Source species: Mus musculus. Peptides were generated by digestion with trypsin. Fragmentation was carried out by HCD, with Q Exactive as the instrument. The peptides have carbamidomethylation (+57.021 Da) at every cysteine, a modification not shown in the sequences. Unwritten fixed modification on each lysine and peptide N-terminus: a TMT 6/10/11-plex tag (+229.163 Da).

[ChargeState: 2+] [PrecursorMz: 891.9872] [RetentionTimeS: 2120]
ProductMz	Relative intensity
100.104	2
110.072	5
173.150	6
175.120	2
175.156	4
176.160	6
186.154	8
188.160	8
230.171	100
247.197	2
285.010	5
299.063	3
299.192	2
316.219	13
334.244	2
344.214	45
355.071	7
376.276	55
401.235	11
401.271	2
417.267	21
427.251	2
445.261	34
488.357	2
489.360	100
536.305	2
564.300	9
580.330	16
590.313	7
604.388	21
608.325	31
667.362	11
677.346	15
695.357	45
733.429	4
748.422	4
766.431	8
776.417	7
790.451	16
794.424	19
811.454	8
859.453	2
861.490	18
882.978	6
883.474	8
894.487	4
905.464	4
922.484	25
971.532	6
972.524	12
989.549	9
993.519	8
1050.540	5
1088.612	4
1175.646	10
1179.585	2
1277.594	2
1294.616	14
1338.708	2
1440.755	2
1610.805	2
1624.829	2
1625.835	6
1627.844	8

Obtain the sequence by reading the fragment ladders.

A precursor at m/z 891.9872 with charge 2+ means a neutral mass of 1781.960 Da.

From a start of water plus a proton (19.018), the y ions read from the C-terminal end:
y1 376.276: +357.258 = K(+229.16)
y2 489.360: +113.084 = L/I
y3 604.388: +115.028 = D
y4 733.429: +129.041 = E
y5 790.451: +57.022 = G
y6 861.490: +71.039 = A
y7 989.549: +128.059 = Q
y8 1088.612: +99.063 = V
y9 1175.646: +87.034 = S
y10 1338.708: +163.062 = Y
Gap from the last y ion to MH+: 444.26 = a gap, perhaps N + T, or Q + S, after taking off the terminal +229.16

Here is the b series, read from the N-terminus and starting from a proton (1.007):
b1 344.214: +343.207 = N with the terminal +229.16
b2 445.261: +101.047 = T
b3 608.325: +163.064 = Y
b4 695.357: +87.032 = S
b5 794.424: +99.067 = V
b6 922.484: +128.060 = Q
b7 993.519: +71.035 = A
b8 1050.540: +57.021 = G
b9 1179.585: +129.045 = E
b10 1294.616: +115.031 = D
From the last b ion up to MH+ less water: 470.34 = a gap, perhaps K(+229.16) + L/I

The matching peptide is NTYSVQAGEDLK; 1781.957 Da is its calculated mass. The masses do not tell L from I, so that choice is not read from the ladders.

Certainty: almost certain
Peak labels: 230.17 is tag ion, 316.22 is a1, 344.21 is b1, 376.28 is y1, 417.27 is a2, 427.25 is b2-H2O, 445.26 is b2, 489.36 is y2, 580.33 is a3, 590.31 is b3-H2O, 604.39 is y3, 608.33 is b3, 667.36 is a4, 677.35 is b4-H2O, 695.36 is b4, 733.43 is y4, 766.43 is a5, 776.42 is b5-H2O, 790.45 is y5, 794.42 is b5, 861.49 is y6, 882.98 is precursor-H2O++, 883.47 is precursor-NH3++, 894.49 is a6, 905.46 is b6-NH3, 922.48 is b6, 971.53 is y7-H2O, 972.52 is y7-NH3, 989.55 is y7, 993.52 is b7, 1050.54 is b8, 1088.61 is y8, 1175.65 is y9, 1179.59 is b9, 1277.59 is b10-NH3, 1294.62 is b10, 1338.71 is y10